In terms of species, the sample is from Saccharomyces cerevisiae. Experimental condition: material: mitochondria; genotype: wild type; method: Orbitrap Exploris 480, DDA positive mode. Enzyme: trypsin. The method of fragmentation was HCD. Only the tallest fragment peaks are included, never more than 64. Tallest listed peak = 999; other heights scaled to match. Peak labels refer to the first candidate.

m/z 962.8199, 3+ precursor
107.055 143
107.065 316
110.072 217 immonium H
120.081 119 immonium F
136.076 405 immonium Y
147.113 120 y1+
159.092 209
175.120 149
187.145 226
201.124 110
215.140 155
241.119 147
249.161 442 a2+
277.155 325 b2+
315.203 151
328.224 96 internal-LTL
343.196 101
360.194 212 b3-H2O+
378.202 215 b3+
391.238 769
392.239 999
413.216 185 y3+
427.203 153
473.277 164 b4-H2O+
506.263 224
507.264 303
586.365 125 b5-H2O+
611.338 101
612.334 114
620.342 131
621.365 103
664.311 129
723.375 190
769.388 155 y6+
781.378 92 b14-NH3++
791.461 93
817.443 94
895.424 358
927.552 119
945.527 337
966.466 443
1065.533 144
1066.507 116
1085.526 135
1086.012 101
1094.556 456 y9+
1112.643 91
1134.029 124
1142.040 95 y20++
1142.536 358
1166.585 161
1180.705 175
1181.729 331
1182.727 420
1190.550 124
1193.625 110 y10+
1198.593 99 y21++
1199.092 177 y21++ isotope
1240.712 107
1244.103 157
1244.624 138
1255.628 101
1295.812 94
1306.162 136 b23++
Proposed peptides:
* YLTLLNGEVGSFFHDVPLDLNEHEK, probability 90%
Calculated mass: 2885.4236 Da
Precursor mass error: +4.9 ppm
Bond coverage: 10 of 24
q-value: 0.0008
Species: Saccharomyces cerevisiae
Measured neutral mass: 2885.438 Da